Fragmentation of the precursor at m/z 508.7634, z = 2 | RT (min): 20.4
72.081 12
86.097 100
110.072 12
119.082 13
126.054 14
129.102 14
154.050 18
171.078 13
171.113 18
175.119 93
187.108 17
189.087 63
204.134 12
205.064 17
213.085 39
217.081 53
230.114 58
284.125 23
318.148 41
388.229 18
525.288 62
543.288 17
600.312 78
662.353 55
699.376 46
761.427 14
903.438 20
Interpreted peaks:
  72.081 imm. V
  86.097 imm. L/I
  129.102 y1-18
  171.113 b2
  187.108 y2-17
  204.134 y2
  318.148 b3
  543.288 y6
  600.312 y7
  699.376 y8
  903.438 y10
Putative peptide: IGM(ox)VGPNGAGK (0.99)
PTMs: oxidation on M3; Molecular formula: C42H73N13O14S; Calculated monoisotopic mass: 1015.5121 Da; Bond coverage: 6 of 10; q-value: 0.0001; Order taken from the database: P6-A9, G10-K11

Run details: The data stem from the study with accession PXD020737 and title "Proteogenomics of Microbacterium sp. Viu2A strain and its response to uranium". The sample was taken from Microbacterium sp. Conditions of this sample: strain: Viu2A. Digestion enzyme: trypsin. Measured on Q Exactive HF.